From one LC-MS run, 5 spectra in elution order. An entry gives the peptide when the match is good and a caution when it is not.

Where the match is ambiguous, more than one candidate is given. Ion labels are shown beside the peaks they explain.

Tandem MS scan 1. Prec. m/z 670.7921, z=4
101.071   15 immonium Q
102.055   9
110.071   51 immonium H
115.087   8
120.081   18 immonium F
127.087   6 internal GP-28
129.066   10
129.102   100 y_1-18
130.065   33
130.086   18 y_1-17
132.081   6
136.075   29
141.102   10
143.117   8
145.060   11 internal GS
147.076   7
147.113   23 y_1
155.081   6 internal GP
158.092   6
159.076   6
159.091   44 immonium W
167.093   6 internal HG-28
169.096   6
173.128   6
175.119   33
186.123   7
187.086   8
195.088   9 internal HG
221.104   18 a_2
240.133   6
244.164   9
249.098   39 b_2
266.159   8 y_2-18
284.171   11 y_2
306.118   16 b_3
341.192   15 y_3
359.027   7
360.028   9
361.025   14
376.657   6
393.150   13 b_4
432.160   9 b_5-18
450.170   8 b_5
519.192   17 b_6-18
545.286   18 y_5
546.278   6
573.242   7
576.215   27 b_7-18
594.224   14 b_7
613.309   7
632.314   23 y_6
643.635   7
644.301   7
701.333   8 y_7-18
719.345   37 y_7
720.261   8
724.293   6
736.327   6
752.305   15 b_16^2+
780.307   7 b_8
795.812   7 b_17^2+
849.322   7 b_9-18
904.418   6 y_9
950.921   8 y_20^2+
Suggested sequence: (-17.03)-QHGSGSGWSSSNGPHGSVSGQSSGFGHK, 99%

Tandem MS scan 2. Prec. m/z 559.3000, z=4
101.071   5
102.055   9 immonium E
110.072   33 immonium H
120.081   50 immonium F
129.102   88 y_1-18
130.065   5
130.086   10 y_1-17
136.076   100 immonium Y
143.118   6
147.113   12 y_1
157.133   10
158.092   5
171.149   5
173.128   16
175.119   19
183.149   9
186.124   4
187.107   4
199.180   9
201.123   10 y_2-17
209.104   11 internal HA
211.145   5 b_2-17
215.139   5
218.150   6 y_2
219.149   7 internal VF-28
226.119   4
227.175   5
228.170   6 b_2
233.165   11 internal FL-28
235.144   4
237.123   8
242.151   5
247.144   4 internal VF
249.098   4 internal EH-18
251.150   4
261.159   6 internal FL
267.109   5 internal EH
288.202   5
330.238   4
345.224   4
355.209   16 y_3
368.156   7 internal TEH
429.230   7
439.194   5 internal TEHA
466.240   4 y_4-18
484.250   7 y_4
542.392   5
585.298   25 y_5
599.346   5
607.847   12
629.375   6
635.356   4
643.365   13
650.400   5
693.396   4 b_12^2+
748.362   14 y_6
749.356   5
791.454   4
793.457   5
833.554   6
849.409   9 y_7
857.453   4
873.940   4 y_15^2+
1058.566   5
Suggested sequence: KVFLEN(+0.98)VIRDAVTYTEHAK, 75%; KVFLENVIRDAVTYTEHAK as its M+1 isotope, 20%
The 1 Da shift has two readings: isotope or deamidation.

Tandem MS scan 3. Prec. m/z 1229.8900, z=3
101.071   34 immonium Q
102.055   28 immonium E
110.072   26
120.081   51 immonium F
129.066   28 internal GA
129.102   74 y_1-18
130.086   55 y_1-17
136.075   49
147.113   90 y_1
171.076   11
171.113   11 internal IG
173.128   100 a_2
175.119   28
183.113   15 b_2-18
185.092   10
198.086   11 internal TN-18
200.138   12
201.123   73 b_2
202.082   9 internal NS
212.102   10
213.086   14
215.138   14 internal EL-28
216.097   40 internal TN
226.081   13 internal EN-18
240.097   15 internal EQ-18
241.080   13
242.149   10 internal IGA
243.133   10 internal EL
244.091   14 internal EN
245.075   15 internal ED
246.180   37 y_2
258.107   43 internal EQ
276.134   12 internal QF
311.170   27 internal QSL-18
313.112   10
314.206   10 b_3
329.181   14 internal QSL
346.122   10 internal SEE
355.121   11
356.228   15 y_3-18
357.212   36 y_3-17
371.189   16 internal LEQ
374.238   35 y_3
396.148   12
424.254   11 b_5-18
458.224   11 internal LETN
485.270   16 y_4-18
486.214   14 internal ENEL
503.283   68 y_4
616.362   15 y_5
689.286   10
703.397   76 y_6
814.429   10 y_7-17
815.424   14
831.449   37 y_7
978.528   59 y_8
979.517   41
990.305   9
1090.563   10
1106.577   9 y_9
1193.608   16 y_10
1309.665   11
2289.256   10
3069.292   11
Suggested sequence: SIIGAEDEDFENELETNSEEQNSQFQSLEQVK as its M+1 isotope, 80%

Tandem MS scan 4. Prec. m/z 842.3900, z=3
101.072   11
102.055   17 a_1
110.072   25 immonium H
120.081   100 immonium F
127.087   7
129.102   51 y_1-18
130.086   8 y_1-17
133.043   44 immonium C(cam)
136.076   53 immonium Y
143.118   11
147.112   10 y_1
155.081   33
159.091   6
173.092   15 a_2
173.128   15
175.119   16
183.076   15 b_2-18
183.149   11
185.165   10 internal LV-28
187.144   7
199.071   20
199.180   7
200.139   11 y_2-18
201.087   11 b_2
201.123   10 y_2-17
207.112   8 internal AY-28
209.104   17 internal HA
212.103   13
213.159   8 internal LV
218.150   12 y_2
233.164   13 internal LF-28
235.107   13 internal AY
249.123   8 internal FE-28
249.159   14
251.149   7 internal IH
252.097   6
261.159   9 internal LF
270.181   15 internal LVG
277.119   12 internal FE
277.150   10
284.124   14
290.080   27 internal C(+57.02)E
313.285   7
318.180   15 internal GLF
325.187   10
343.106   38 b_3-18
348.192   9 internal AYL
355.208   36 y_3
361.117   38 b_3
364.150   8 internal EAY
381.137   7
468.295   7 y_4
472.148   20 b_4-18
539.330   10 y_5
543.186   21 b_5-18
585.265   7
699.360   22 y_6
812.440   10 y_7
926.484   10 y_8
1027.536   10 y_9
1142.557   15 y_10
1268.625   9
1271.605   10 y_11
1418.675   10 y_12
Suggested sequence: EAC(+57.02)EAYLVGLFEDTNLC(+57.02)AIHAK as its M+1 isotope, 90%

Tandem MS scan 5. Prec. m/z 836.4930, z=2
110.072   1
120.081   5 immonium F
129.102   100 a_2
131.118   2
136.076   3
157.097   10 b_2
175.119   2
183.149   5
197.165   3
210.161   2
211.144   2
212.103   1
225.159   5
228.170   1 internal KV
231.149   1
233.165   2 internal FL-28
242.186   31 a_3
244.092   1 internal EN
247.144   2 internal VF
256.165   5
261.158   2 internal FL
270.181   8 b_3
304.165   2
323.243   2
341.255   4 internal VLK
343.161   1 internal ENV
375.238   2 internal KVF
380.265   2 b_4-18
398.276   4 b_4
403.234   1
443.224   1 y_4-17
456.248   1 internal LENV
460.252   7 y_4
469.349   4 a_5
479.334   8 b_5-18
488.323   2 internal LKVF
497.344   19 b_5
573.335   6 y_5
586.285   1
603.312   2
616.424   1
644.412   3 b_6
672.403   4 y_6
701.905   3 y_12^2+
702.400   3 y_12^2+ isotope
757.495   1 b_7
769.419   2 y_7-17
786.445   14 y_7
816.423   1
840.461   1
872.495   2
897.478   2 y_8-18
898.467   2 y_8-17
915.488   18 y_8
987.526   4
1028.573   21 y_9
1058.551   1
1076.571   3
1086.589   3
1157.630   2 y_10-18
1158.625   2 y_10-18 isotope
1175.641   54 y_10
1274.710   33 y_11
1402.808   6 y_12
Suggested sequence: GVLKVFLENVIRDAV, 99%

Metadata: Biological source: Homo sapiens. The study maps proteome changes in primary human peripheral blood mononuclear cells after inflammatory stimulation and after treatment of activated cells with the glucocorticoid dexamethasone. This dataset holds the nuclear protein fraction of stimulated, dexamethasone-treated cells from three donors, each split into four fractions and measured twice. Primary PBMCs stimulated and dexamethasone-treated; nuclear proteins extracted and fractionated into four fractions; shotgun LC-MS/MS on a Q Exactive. Conditions of this sample: material: peripheral blood mononuclear cells; treatment: inflammatory stimulation plus dexamethasone; extract: nuclear proteins; method: Q Exactive LC-MS/MS. Fragmentation was carried out by HCD.